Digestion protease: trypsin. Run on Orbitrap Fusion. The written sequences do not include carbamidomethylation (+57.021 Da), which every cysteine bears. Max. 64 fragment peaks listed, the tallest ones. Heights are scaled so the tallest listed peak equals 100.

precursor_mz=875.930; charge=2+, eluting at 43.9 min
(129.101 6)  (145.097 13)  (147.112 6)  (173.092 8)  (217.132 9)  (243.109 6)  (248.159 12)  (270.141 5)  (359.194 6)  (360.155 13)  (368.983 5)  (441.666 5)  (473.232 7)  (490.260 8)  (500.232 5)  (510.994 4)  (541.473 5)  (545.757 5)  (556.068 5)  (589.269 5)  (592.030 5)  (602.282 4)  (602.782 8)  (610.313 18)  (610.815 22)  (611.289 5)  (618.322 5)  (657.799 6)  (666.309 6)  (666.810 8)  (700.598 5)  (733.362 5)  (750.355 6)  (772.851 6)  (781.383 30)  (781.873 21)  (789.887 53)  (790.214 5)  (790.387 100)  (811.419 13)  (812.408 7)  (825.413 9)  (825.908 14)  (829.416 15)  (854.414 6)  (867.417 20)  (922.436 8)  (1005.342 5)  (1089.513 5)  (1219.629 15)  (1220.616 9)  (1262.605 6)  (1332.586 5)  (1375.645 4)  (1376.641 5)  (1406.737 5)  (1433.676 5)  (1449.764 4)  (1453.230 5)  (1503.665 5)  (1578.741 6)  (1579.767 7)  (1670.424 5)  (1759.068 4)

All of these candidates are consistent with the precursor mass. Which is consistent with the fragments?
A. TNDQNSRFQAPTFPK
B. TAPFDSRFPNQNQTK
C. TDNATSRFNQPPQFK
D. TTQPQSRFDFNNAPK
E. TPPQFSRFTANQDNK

B
In terms of matched b and y ions, the counts are 2 for A, 14 for B, 2 for C, 2 for D and 2 for E.

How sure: 99%
Assigned peaks: {"y1-H2O": 129.10, "a2": 145.10, "y1": 147.11, "b2": 173.09, "internal NQ": 243.11, "y2": 248.16, "b3": 270.14, "y3-NH3": 359.19, "internal PFD": 360.16, "y4-NH3": 473.23, "y4": 490.26, "y10++": 610.31, "y10++ M+1": 610.82, "y5": 618.32, "internal PFDSRF": 750.36, "y13-NH3++": 781.38, "y13++": 789.89, "y13++ M+1": 790.39, "y7-H2O": 811.42, "y14++": 825.41, "y14++ M+1": 825.91, "y7": 829.42, "parent-NH3++": 867.42, "b8": 922.44, "y10": 1219.63, "b12": 1375.65, "b12 M+1": 1376.64, "y13": 1578.74}